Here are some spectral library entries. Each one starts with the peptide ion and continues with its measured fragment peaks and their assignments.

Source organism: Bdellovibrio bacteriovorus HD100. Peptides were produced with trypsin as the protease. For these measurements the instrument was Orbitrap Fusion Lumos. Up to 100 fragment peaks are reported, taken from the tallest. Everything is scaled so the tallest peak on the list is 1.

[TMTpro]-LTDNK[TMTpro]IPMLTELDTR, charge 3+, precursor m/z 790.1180
211.144 0.03 (int. IP)
226.822 0.20
229.100 0.02 (int. PM)
230.170 0.10
232.140 0.03
232.176 0.02
259.139 0.04 (y2-NH3)
276.166 1.00 (y2)
305.214 0.10 (whole tag)
342.182 0.02 (int. IPM)
374.170 0.05 (y3-NH3)
388.288 0.10
390.303 0.05 (a1)
391.193 0.03 (y3)
397.253 0.01
411.262 0.01
417.293 0.01
418.298 0.16 (b1)
425.220 0.01
443.231 0.02 (int. PMLT)
445.208 0.02
451.320 0.08
475.320 0.01
476.266 0.01
504.277 0.07 (y4)
519.344 0.04 (b2)
547.355 0.02 (int. NK[TMTpro])
572.275 0.03 (int. PMLTE)
576.865 0.09
582.362 0.07
590.361 0.05
590.862 0.39 (b5^2+)
632.904 0.02
633.409 0.17
634.372 0.18 (b3)
646.902 0.05
647.404 0.57 (b6^2+)
660.434 0.03 (int. NK[TMTpro]I)
662.378 0.03 (int. DNK[TMTpro])
734.369 0.05 (y6)
748.417 0.04 (b4)
761.449 0.10 (b8^2+)
784.444 0.06 (p-NH3^3+)
792.497 0.10
800.383 0.05
810.975 0.02 (y11^2+)
817.993 0.08 (b9^2+)
837.489 0.01
847.451 0.07 (y7)
859.498 0.02
867.989 0.19 (y12^2+)
876.511 0.04
924.032 0.01 (b11-H2O^2+)
925.506 0.04 (y13^2+)
933.038 0.05 (b11^2+)
967.515 0.01 (y14-NH3^2+)
976.025 0.10 (y14^2+)
978.493 0.03 (y8)
989.584 0.02 (b12^2+)
1035.575 0.07
1047.092 0.18 (b13^2+)
1070.093 0.06
1075.543 0.85 (y9)
1097.601 0.06
1104.106 0.25
1138.683 0.08
1188.628 0.10 (y10)
1293.796 0.05 (b6)
1459.808 0.02
1460.804 0.02
1573.854 0.01
1574.845 0.03
1577.853 0.02
1578.858 0.03
1620.914 0.01
1675.897 0.01
1693.863 0.01
1778.920 0.01
1780.954 0.01
1794.920 0.02
1932.034 0.02
1934.036 0.02 (y14-NH3)
1936.058 0.04
1939.026 0.01
1951.061 0.01 (y14)
2046.062 0.06
2050.067 0.05
2052.090 0.06
2054.087 0.06
2056.098 0.05
2058.095 0.07
2060.103 0.03
Estimated probability: 99%

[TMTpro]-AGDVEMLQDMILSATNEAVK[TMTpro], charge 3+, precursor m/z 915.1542
169.585 0.06
210.651 0.05
216.031 0.06
226.818 1.00
244.092 0.15 (int. QD)
322.017 0.07
357.177 0.21 (int. LQD)
388.711 0.11
451.320 0.52 (y1)
454.228 0.24
477.078 0.08
510.771 0.32
548.298 0.10 (b3)
550.388 0.22 (y2)
621.424 0.28 (y3)
632.312 0.32
647.365 0.12 (b4)
750.466 0.11 (y4)
776.409 0.46 (b5)
814.620 0.07
864.511 0.14 (y5)
907.448 0.51 (b6)
965.554 0.14 (y6)
1020.531 0.28 (b7)
1123.627 0.09 (y8)
1263.615 0.14 (b9)
1265.321 0.07
1394.666 0.11 (b10)
2592.390 0.07
Estimated probability: 99%